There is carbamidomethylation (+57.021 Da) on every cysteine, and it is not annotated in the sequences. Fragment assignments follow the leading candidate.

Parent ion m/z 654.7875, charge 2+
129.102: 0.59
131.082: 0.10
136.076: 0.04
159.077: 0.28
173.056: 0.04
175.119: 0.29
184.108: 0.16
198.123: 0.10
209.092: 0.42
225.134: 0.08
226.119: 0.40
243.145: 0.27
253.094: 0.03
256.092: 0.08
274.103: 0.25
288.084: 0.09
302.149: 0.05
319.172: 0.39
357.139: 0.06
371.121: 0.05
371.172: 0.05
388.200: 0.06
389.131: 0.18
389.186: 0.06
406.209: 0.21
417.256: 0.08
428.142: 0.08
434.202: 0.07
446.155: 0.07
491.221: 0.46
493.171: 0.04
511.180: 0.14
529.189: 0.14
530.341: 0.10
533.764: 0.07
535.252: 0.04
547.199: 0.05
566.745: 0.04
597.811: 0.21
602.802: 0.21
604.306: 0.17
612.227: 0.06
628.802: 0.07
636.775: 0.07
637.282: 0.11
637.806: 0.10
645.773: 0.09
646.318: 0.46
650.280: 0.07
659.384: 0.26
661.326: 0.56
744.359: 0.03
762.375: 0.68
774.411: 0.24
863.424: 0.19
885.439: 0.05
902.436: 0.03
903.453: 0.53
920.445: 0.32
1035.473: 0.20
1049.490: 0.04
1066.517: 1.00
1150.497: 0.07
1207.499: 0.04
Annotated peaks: 131.082 [a2], 159.077 [b2], 173.056 [GD internal], 175.119 [y1], 256.092 [b3-H2O], 274.103 [b3], 288.084 [GDD internal], 302.149 [y3-NH3], 319.172 [y3], 371.121 [b4-H2O], 389.131 [b4], 428.142 [b5-H2O], 434.202 [y4], 446.155 [b5], 491.221 [y5], 529.189 [b6-H2O], 547.199 [b6], 566.745 [y12-H2O(2+)], 604.306 [y6], 661.326 [y7], 744.359 [y8-H2O], 762.375 [y8], 863.424 [y9], 902.436 [y10-H2O], 920.445 [y10], 1035.473 [y11], 1150.497 [y12]
Candidate sequences:
1. TGDDGTTGLGDGSR (99%)
Monoisotopic mass: 1307.5590 Da
Share of listed intensity explained: 43%
Bond coverage: 11 of 13
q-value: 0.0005
Species: Burkholderia thailandensis
Neutral mass: 1307.560 Da
Residues the ladder does not order: T1-G2, G12-S13

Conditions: Species in the dataset: Homo sapiens and Burkholderia thailandensis. Digestion enzyme: trypsin. The instrument was Q Exactive.